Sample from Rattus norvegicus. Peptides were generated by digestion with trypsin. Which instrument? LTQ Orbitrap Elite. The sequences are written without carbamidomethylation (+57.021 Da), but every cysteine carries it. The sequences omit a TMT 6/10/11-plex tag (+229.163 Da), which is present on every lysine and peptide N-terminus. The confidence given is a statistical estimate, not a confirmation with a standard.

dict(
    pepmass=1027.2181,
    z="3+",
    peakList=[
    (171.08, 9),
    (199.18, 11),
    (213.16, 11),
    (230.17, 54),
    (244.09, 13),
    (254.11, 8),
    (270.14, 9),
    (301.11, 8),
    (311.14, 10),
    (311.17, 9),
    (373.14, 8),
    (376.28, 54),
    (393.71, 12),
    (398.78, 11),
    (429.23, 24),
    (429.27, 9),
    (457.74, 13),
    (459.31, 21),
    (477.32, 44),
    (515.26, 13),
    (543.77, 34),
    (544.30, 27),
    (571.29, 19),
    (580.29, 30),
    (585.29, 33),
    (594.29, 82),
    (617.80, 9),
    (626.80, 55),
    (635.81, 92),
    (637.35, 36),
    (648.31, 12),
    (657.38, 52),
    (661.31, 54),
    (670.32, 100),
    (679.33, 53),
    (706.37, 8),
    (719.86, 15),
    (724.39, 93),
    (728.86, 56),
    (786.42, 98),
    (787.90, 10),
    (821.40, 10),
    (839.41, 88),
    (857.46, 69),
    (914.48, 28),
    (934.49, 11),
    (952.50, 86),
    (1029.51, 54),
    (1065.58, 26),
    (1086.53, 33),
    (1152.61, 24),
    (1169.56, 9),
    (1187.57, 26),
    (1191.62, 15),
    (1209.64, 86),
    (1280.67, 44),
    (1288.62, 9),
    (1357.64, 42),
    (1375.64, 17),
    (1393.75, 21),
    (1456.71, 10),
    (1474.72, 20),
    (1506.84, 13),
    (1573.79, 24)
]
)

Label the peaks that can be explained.
int VI at 213.16, intact tag at 230.17, int QD at 244.09, int AGDG at 301.11, int EAGD at 373.14, y1+ at 376.28, int SLLD at 429.23, b2+ at 429.27, y2-H2O+ at 459.31, y2+ at 477.32, b3+ at 544.30, y3+ at 637.35, b4+ at 657.38, y4-H2O+ at 706.37, y4+ at 724.39, b5+ at 786.42, y5-H2O+ at 821.40, y5+ at 839.41, b6+ at 857.46, b7+ at 914.48, y6-H2O+ at 934.49, y6+ at 952.50, b8+ at 1029.51, y7+ at 1065.58, b9+ at 1086.53, y8+ at 1152.61, b10-H2O+ at 1169.56, b10+ at 1187.57, y9-H2O+ at 1191.62, y9+ at 1209.64, y10+ at 1280.67, b11+ at 1288.62, b12-H2O+ at 1357.64, y11+ at 1393.75, b13-H2O+ at 1456.71, b13+ at 1474.72, y12+ at 1506.84, b14+ at 1573.79

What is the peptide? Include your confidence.
AQDIEAGDGTTSVVIIAGSLLDSCTK
Probability correct: 0.99

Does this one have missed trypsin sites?
None.

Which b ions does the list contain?
b2, b3, b4, b5, b6, b7, b8, b9, b10, b11, b13 and b14.

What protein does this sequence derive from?
T-complex protein 1 subunit delta (Cct4, Q7TPB1), residues 97 to 122.